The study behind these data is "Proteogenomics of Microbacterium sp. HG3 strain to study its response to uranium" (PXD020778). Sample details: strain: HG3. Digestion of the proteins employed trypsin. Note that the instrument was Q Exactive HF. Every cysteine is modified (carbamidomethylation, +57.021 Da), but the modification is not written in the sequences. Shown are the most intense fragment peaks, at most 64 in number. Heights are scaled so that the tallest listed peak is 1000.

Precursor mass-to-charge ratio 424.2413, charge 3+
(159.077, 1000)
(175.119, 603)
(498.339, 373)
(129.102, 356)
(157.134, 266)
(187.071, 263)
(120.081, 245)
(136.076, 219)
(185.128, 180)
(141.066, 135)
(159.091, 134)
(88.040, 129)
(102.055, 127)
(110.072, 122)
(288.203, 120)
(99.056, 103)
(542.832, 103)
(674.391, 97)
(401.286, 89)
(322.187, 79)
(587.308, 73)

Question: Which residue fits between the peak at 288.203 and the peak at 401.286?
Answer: Subtraction gives 113.083, which matches the residue mass of leucine or isoleucine (L/I) (113.084).

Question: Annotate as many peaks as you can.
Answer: 175.119 y1 +R | 288.203 y2 +I | 401.286 y3 +I | 498.339 y4 +P | 542.832 y9^2 | 187.071 b2 +DA | 88.040 a1 | 159.077 a2 | 102.055 immonium E

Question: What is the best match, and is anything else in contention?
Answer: DATTRVEPIIR 0.99